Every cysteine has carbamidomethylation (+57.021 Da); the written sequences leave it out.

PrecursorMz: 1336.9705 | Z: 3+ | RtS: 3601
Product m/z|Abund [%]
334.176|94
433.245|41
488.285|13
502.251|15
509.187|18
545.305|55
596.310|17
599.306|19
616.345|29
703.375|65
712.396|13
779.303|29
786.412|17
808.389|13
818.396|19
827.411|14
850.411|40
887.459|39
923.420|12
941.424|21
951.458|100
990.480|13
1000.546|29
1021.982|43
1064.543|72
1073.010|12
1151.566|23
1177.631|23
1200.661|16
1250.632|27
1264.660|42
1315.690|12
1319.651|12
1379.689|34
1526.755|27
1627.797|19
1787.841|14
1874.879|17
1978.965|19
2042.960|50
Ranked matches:
  GYLVYTEDPIVSSDIVNTPASCTFDSLLTM(+15.99)SAGNQVK (confident)
Theoretical neutral mass: 4007.9020 Da; Intensity explained: 90%; Protein match: Glyceraldehyde-3-phosphate dehydrogenase A (gapA, Q0RH05); Residues: 273-309; Organism: Frankia alni; Residues whose order the peaks leave open: G1-L3, T6-D8, P9-I10, S12-T18, P19-A20, N34-K37
Matched peaks: b3 334.176 | b4 433.245 | y4 488.285 | int YTED 509.187 | y5 545.305 | b5 596.310 | int PIVSSD 599.306 | y6 616.345 | y7 703.375 | y8-CH4SO 786.412 | b7-H2O 808.389 | y8 850.411 | y9-CH4SO 887.459 | b8-H2O 923.420 | b8 941.424 | y9 951.458 | y10-CH4SO 1000.546 | y19²⁺ 1021.982 | y10 1064.543 | b10 1151.566 | y11 1177.631 | y12-CH4SO 1200.661 | b11 1250.632 | y12 1264.660 | y13-CH4SO 1315.690 | b12-H2O 1319.651 | y13 1379.689 | y14 1526.755 | y15 1627.797 | y16 1787.841 | y17 1874.879 | y19-CH4SO 1978.965 | y19 2042.960

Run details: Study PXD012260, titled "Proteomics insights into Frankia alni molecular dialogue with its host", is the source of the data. Sampled organism(s): Frankia alni ACN14a. Recorded for this sample: strain: ACN14a. The protease here was trypsin. What were the spectra measured on? Q Exactive.